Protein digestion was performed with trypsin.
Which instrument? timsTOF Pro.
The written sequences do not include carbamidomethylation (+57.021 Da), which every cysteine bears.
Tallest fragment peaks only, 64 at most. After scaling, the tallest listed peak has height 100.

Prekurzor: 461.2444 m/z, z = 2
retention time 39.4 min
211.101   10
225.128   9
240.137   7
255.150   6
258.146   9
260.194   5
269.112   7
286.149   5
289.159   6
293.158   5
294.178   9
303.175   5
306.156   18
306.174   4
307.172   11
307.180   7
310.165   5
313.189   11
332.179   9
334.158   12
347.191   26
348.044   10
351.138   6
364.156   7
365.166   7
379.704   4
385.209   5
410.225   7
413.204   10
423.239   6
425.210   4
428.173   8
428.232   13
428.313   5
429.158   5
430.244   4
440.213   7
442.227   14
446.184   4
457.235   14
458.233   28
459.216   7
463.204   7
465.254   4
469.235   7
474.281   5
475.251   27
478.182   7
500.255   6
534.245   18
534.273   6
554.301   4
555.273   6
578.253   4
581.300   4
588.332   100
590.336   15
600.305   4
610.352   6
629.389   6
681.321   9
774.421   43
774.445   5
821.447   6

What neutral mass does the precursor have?
920.474 Da, found by subtracting 1.00728 from the m/z and multiplying the difference by 2.

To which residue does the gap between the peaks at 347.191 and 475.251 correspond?
The spacing of 128.060 matches glutamine (Q), whose residue mass is 128.059.

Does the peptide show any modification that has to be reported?
None to report.

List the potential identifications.
FWLQAEK
Posterior probability: 85%
Not ruled out: something else (15%)

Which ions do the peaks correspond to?
347.191 is y3 +AEK | 475.251 is y4 +Q | 588.332 is y5 +L | 774.421 is y6 +W | 334.158 is b2 +FW | 258.146 is y2-H2O | 457.235 is y4-H2O | 458.233 is y4-NH3 | 306.156 is a2 | 313.189 is int LQA | 428.232 is int WLQ | 442.227 is int LQAE

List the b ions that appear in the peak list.
b2.